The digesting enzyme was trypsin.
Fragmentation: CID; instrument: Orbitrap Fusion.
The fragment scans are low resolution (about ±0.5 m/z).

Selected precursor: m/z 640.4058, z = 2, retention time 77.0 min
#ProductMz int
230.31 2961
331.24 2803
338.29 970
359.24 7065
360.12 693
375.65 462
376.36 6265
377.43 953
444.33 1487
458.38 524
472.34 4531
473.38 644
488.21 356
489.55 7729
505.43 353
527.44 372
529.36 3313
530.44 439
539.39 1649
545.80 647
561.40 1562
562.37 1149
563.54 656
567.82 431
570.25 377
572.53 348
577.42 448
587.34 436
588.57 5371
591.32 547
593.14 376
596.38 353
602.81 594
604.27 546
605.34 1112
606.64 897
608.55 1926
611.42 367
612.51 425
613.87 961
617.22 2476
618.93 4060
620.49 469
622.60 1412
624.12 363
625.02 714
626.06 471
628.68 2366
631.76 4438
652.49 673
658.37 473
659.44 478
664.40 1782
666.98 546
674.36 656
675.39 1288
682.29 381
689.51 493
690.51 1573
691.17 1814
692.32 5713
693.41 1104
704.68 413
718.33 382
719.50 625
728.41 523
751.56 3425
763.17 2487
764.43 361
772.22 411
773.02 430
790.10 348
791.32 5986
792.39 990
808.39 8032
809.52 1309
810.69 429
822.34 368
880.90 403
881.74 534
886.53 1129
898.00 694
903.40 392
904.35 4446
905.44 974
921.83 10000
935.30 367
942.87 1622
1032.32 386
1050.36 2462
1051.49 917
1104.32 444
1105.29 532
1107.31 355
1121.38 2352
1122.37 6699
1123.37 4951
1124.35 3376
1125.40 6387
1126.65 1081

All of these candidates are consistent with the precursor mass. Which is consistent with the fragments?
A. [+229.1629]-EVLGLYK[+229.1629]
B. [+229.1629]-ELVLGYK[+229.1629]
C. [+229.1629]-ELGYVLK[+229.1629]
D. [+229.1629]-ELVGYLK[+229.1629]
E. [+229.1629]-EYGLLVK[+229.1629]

[+229.1629]-ELGYVLK[+229.1629], listed as C. b and y ions that find a matching peak: 9 for A, 8 for B, 12 for C, 10 for D and 6 for E.

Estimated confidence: confident
Labelled peaks:
921.83  y6
808.39  y5
489.55  y2
359.24  b1
376.36  y1
791.32  b5
692.32  b4
588.57  y3
472.34  b2
904.35  b6
631.76  p-H2O++
751.56  y4
529.36  b3
331.24  a1
664.40  a4
444.33  a2
809.52  y5 isotope
886.53  b6-H2O
693.41  b4 isotope
792.39  b5 isotope
905.44  b6 isotope
377.43  y1 isotope
360.12  b1 isotope
674.36  b4-H2O
473.38  b2 isotope
530.44  b3 isotope